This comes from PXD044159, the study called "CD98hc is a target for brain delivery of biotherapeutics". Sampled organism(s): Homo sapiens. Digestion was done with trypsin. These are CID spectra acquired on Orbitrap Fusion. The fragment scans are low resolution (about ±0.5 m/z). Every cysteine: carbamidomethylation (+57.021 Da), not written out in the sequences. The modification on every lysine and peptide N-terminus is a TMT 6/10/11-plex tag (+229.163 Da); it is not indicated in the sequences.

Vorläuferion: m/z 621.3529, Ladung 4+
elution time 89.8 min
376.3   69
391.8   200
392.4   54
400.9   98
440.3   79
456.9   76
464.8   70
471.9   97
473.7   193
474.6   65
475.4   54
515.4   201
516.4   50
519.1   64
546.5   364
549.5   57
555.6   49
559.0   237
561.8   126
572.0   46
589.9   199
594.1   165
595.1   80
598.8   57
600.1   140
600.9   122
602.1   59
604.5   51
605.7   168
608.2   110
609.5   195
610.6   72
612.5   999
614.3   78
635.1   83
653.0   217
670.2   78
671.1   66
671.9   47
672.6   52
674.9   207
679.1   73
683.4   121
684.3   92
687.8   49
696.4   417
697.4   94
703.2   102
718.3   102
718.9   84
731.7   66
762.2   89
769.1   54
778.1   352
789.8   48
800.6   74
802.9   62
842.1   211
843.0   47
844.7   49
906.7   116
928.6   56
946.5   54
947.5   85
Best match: SALLSVQYSSTSSDRPVVK, 99%
Modified residues: only the fixed ones; Chemical formula: C103[13C]8H186N26[15N]2O35; Calculated mass: 2481.3844 Da; Error: -0.8 ppm; Intensity explained: 42%; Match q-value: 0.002; Taxon: Homo sapiens; Measured neutral mass: 2481.382 Da
Fragment matches:
  376.3 y1
  471.9 y6 2+
  515.4 y7 2+
  546.5 b8 2+
  559.0 y8 2+
  561.8 y13 3+
  589.9 b9 2+
  609.5 y9 2+
  614.3 b4
  653.0 y10 2+
  674.9 b11-H2O 2+
  683.4 b5-H2O
  696.4 y11 2+
  778.1 y12 2+
  800.6 b6
  842.1 y13 2+
  906.7 b15 2+
  928.6 b7